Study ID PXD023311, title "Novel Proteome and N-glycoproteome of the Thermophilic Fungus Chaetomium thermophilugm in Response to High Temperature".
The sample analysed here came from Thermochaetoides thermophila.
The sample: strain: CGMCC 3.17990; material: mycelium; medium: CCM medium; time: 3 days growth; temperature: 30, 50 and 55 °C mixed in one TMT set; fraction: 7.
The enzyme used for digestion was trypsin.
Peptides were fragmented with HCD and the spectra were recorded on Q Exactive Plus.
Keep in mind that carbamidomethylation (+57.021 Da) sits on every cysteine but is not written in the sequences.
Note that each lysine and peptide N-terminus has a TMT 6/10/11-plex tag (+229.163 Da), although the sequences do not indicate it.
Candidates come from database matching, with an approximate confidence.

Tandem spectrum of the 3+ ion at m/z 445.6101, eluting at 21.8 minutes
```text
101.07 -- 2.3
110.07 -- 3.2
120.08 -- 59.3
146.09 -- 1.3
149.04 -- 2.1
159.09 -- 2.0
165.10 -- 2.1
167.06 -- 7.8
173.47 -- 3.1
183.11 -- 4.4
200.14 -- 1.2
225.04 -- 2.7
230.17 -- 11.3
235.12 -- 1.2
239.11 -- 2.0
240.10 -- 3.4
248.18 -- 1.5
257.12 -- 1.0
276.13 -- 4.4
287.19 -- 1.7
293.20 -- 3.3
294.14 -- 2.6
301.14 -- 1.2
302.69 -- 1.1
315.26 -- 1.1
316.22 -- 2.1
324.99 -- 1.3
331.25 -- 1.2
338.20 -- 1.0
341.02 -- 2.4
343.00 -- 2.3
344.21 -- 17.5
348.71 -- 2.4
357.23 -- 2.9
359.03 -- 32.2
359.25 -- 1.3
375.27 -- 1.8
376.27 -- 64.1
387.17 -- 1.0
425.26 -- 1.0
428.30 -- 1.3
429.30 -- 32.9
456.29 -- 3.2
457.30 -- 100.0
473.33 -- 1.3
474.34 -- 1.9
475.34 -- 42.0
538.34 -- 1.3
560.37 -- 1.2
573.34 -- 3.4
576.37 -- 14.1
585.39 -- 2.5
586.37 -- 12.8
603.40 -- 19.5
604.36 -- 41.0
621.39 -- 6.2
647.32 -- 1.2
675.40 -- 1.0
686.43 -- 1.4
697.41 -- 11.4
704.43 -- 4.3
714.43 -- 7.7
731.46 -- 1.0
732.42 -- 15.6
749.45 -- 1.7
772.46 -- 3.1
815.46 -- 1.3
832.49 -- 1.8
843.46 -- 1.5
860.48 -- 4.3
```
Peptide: GGLFQQVK
Match confidence: 0.99
Modified residues: only the fixed ones; Chemical formula: C56[13C]8H105N13[15N]2O15; Calculated monoisotopic mass: 1333.8124 Da; Precursor error: -2.9 ppm; Taxon: Chaetomium thermophilum; Residues whose order the peaks leave open: none
Peaks accounted for:
imm Q	101.07
imm F	120.08
tag ion	230.17
int QQ	257.12
int FQ	276.13
b1	287.19
a2	316.22
b2	344.21
y1-NH3	359.25
y1	376.27
a3	429.30
b3	457.30
y2	475.34
a4	576.37
y3-H2O	585.39
y3-NH3	586.37
y3	603.40
b4	604.36
a5	704.43
y4-NH3	714.43
y4	731.46
b5	732.42
a6	832.49
b6-NH3	843.46
b6	860.48